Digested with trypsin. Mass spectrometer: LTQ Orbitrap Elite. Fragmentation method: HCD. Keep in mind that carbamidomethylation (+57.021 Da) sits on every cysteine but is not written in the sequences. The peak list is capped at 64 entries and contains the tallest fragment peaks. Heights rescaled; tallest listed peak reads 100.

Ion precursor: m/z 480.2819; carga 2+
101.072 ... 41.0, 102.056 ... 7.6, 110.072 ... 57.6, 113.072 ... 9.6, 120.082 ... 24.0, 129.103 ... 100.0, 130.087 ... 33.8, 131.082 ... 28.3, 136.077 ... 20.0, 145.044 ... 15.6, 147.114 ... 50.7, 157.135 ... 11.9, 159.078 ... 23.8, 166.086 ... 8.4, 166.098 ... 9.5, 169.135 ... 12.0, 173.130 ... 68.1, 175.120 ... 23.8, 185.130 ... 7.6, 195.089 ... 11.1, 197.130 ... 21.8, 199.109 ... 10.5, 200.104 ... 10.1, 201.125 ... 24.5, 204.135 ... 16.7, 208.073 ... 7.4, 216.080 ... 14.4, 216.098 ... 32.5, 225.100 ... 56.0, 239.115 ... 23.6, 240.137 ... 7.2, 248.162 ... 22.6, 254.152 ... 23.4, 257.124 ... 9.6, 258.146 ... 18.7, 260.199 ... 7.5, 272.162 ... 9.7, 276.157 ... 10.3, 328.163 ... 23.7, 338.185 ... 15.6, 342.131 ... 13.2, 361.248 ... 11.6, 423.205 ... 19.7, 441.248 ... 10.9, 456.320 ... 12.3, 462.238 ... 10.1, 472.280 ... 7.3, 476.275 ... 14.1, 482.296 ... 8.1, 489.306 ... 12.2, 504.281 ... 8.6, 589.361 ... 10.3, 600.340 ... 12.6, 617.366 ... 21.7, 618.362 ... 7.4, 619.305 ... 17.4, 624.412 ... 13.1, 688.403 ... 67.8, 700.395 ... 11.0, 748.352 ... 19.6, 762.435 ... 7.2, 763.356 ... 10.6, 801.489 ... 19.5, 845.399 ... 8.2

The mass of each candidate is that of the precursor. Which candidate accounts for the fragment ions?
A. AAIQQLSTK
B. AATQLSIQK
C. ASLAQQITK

Best fit: C
A count of matched b and y ions gives 2 for A, 1 for B and 9 for C.

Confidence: 99%
Identified fragments: 101.07 -> imm Q; 129.10 -> y1-H2O; 130.09 -> y1-NH3; 131.08 -> a2; 147.11 -> y1; 159.08 -> b2; 248.16 -> y2; 254.15 -> b3-H2O; 272.16 -> b3; 328.16 -> internal AQQ; 361.25 -> y3; 441.25 -> internal LAQQ; 472.28 -> y4-NH3; 489.31 -> y4; 600.34 -> y5-NH3; 617.37 -> y5; 688.40 -> y6; 801.49 -> y7